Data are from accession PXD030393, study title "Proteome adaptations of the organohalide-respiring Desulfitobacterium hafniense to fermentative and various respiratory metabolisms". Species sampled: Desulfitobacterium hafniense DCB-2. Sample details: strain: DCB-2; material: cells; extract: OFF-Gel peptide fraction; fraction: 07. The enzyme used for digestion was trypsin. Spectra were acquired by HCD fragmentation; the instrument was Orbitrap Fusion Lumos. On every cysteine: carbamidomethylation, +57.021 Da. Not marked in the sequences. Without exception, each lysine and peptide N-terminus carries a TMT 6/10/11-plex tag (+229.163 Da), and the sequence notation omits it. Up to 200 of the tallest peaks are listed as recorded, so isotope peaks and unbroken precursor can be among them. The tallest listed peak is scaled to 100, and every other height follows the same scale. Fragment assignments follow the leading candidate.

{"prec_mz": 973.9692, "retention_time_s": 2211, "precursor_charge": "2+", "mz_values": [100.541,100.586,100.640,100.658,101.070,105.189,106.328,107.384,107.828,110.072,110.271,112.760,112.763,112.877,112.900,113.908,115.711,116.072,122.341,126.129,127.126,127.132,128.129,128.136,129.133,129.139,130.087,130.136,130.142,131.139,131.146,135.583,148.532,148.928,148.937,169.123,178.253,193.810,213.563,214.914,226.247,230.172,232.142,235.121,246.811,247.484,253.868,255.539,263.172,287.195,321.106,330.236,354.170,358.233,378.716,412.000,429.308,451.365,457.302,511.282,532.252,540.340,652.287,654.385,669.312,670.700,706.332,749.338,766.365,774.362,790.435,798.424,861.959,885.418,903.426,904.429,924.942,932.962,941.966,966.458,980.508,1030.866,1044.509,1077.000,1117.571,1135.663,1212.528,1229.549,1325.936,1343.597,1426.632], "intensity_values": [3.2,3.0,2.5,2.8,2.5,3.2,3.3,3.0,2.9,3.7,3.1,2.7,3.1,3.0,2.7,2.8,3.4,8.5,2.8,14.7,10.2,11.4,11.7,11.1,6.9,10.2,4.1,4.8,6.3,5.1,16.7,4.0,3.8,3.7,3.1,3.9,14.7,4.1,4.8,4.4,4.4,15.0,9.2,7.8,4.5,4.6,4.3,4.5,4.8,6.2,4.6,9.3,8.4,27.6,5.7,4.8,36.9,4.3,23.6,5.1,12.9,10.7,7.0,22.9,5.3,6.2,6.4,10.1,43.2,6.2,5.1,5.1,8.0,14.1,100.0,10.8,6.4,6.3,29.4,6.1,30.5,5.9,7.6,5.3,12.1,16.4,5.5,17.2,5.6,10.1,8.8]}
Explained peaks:
110.072: Imm-H
126.129: tag reporter
127.126: tag reporter
127.132: tag reporter
128.129: tag reporter
128.136: tag reporter
129.133: tag reporter
129.139: tag reporter
130.136: tag reporter
130.142: tag reporter
131.139: tag reporter
131.146: tag reporter
230.172: tag ion
232.142: y_2
235.121: int. HP
287.195: b_1
330.236: a_2
358.233: b_2
429.308: a_3
457.302: b_3
532.252: y_6
540.340: b_4-CH4SO
652.287: y_7-NH3
654.385: b_5-CH4SO
669.312: y_7
749.338: y_8-NH3
766.365: y_8
885.418: y_9-H2O
903.426: y_9
904.429: y_9 M+1
941.966: parent-CH4SO++
980.508: b_8-CH4SO
1044.509: b_8
1117.571: b_9-CH4SO
1212.528: y_12-NH3
1229.549: y_12
1343.597: y_13
1426.632: y_14-CH4SO
Possible peptides:
- GAVM[+15.9949]NPNDHPHGGGEGR - 99%
Elemental formula: C76[13C]4H124N27[15N]O27S; Monoisotopic mass: 1945.9016 Da; Precursor error: +11.4 ppm; Explained intensity: 70%; Backbone bonds with an ion: 10 of 16; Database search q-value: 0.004; Source protein: Large ribosomal subunit protein uL2 (rplB, B8G1W9); Stretches of unproven order: P6-D8, G12-E15, G16-R17